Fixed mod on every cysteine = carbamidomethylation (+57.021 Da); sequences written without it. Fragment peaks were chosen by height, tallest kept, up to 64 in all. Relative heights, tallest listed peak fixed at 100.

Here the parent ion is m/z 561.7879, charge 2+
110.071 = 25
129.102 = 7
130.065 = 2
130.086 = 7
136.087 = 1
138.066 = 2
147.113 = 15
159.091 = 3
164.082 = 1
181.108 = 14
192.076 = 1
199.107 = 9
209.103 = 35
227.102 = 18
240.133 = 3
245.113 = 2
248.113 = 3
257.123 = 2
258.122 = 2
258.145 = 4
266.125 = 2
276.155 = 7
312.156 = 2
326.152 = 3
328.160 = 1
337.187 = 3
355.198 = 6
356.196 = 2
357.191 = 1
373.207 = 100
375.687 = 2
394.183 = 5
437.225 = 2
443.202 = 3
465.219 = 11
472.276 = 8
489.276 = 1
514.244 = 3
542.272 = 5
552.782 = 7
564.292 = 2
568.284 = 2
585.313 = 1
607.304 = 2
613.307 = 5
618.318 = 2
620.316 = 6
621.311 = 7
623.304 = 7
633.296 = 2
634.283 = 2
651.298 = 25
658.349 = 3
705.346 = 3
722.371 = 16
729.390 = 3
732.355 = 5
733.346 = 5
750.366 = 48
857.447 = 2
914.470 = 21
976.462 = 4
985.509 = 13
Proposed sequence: HAGQAWVPEK - 99%
Modified residues: none
Precursor error: -0.5 ppm
Share of listed intensity explained: 89%
Cleavages seen: 9 of 9
Source protein: Developmental pluripotency-associated protein 4 (DPPA4, Q7L190)
Precursor neutral mass: 1121.561 Da
Order not shown by the fragments: none
What each peak is:
110.07: H immonium
129.10: y1-18
130.09: y1-17
147.11: y1
159.09: W immonium
181.11: a2
199.11: internal PE-28
209.10: b2
227.10: internal PE
248.11: b3-18
257.12: internal AGQ
258.12: internal AW
258.15: y2-18
266.13: b3
276.16: y2
326.15: b6(2+)
328.16: internal AGQA
355.20: y3-18
356.20: y6-18(2+)
357.19: internal AWV
373.21: y3
375.69: b7(2+)
394.18: b4
437.23: a5
443.20: internal GQAW
465.22: b5
472.28: y4
552.78: prec-18(2+)
623.30: a6
651.30: b6
658.35: y5
722.37: a7
729.39: y6
732.36: b7-18
733.35: b7-17
750.37: b7
857.45: y7
914.47: y8
976.46: b9
985.51: y9

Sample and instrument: The sample was obtained from Homo sapiens. How were the ions fragmented? By HCD.